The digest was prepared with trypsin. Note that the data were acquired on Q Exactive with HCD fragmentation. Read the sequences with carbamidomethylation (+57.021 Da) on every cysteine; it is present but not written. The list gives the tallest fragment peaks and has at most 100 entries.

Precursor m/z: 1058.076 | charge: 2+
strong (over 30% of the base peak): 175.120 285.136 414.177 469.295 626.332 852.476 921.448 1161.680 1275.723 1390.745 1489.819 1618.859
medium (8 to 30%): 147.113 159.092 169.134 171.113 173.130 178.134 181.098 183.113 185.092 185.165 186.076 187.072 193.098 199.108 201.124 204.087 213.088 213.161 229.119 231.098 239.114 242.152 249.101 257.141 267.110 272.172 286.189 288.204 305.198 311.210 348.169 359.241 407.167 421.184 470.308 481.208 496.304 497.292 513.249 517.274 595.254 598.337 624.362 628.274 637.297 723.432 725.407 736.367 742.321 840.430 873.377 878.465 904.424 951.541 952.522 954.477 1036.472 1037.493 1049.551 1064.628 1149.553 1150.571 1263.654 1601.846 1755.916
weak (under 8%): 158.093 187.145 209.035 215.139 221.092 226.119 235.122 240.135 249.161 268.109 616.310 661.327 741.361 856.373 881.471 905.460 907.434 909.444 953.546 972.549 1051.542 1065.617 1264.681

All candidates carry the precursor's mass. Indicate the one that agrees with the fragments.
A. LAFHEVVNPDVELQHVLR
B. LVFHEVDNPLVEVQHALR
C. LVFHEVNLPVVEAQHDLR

Option B. For the b and y ions, the match counts are 2 for A, 22 for B and 13 for C.

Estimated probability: 0.99
Annotated peaks:
- y10, 1161.68
- b5, 626.33
- y13, 1489.82
- y12, 1390.75
- y7, 852.48
- y11, 1275.72
- y14, 1618.86
- y1, 175.12
- FHE internal, 414.18
- FH internal, 285.14
- a4, 469.30
- b4, 497.29
- y6, 723.43
- FH-CO internal, 257.14
- b2, 213.16
- y5, 624.36
- HE internal, 267.11
- b8, 954.48
- a2, 185.17
- y15++, 878.47
- b6, 725.41
- y8, 951.54
- VFHE internal, 513.25
- HEVD internal, 481.21
- EV-CO internal, 201.12
- b7, 840.43
- y9, 1064.63
- a5, 598.34
- y4, 496.30
- y15, 1755.92
- HE-CO internal, 239.11
- EV internal, 229.12
- HE-H2O internal, 249.10
- y2, 288.20
- y3, 359.24
- b14-H2O, 1601.85
- y1-NH3, 158.09